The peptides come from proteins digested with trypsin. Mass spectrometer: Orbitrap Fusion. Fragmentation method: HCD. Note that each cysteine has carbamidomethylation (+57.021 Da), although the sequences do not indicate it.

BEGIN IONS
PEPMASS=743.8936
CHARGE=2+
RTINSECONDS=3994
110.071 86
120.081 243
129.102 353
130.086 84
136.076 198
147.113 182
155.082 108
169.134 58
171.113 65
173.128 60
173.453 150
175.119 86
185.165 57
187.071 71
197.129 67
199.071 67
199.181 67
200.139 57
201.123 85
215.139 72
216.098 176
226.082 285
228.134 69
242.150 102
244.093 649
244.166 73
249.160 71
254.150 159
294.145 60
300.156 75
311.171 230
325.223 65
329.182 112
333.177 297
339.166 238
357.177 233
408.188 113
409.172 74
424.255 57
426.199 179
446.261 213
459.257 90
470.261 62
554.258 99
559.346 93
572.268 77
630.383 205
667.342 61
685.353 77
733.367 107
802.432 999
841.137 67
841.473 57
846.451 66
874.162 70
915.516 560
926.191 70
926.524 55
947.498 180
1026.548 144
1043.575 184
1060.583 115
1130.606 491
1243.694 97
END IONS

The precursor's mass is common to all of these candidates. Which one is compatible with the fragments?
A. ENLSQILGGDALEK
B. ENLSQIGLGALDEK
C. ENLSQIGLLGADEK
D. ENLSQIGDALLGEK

The answer is D. Compare the matched b and y ions: 10 for A, 10 for B, 10 for C and 14 for D.

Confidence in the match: 99%
Fragment ions:
y1: 147.113
y3: 333.177
y4: 446.261
y5: 559.346
y6: 630.383
y8: 802.432
y9: 915.516
y10: 1043.575
y11: 1130.606
y12: 1243.694
b2: 244.093
b3: 357.177
b5: 572.268
b6: 685.353
y1-H2O: 129.102
y1-NH3: 130.086
y10-NH3: 1026.548
b2-H2O: 226.082
b3-H2O: 339.166
b4-H2O: 426.199
b5-H2O: 554.258
b6-H2O: 667.342
a2: 216.098
a3: 329.182
IG internal: 171.113
LS-CO internal: 173.128
DA internal: 187.071
NL-CO internal: 200.139
LS internal: 201.123
NL internal: 228.134
QI internal: 242.150
DAL internal: 300.156